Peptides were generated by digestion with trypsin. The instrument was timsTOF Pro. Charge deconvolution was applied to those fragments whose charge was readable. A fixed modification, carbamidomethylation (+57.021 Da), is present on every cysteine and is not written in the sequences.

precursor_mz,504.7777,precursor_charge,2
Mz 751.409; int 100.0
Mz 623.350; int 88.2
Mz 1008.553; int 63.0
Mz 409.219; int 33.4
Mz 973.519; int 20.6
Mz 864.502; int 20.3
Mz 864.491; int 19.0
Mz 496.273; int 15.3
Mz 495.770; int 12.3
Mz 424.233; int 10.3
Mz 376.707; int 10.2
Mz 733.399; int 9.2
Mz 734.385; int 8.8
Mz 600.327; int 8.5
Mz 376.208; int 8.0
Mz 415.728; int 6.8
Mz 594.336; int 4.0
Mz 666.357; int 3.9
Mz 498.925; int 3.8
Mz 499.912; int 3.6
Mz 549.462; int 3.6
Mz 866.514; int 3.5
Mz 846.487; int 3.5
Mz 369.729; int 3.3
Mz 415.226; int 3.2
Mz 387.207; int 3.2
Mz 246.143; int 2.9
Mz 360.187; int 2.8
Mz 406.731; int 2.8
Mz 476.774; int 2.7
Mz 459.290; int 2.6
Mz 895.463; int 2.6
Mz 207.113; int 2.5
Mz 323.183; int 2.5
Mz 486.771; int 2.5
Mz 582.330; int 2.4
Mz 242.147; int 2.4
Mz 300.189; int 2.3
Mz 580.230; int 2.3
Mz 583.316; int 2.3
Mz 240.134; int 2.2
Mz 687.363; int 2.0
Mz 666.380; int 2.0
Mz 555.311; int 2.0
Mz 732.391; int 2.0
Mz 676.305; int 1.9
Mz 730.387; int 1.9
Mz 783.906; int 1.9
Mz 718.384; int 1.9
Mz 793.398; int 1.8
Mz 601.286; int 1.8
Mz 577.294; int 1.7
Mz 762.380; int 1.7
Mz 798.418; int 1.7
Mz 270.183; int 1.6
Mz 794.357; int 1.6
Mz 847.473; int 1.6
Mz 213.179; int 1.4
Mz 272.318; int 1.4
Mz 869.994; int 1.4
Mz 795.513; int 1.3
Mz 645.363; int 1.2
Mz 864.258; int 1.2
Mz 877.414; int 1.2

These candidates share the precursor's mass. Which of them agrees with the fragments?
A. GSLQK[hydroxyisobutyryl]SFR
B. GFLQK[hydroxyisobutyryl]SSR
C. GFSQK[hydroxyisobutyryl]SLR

A, i.e. GSLQK[hydroxyisobutyryl]SFR. Matching b and y ions: 7 for A, 0 for B and 0 for C.

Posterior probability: 90%
Ion assignments: b3-H2O at 240.134; int LQ at 242.147; y5++ at 376.208; y3 at 409.219; y6-NH3++ at 424.233; parent-H2O++ at 495.770; parent-H2O++ isotope at 496.273; int QK[hydroxyisobutyryl]SF at 577.294; b5 at 600.327; y4 at 623.350; b6 at 687.363; y5-H2O at 733.399; y5-NH3 at 734.385; y5 at 751.409; y6-H2O at 846.487; y6-NH3 at 847.473; y6 at 864.491